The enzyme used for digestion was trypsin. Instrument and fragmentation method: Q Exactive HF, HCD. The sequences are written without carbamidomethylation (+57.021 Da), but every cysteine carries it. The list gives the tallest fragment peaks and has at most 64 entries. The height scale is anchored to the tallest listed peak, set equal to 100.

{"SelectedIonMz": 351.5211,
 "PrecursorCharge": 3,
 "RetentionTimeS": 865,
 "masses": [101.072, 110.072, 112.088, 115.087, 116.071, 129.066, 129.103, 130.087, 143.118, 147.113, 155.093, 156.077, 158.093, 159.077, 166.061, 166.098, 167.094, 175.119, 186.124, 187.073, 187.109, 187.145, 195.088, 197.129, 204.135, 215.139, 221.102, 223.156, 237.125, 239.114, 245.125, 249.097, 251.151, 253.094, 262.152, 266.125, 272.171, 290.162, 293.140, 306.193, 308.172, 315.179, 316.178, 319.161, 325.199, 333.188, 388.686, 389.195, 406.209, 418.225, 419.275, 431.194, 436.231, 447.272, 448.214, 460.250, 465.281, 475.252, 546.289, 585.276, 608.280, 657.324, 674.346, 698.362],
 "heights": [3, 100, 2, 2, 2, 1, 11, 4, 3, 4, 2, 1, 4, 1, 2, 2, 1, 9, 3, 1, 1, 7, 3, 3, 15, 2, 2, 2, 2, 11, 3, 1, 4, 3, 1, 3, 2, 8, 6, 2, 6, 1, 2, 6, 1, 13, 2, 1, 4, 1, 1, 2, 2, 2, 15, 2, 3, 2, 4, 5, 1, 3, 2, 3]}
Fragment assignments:
y1 147.113
y2 204.135
y3 319.161
y4 418.225
y5 475.252
y6 546.289
y7 674.346
y8++ 406.209
b2 129.066
y1-H2O 129.103
y1-NH3 130.087
y2-H2O 186.124
y2-NH3 187.109
y7-NH3 657.324
a2 101.072
int. LH-CO 223.156
int. LH 251.151
int. HQ 266.125
int. GLH 308.172
int. GLHQ 436.231
immonium H 110.072
Peptide call: AGLHQAGVDGK (prob. 0.99)
Modifications: none | Formula: C44H73N15O15 | Precursor mass error: +0.4 ppm | Explained intensity: 56% | Measured neutral mass: 1051.541 Da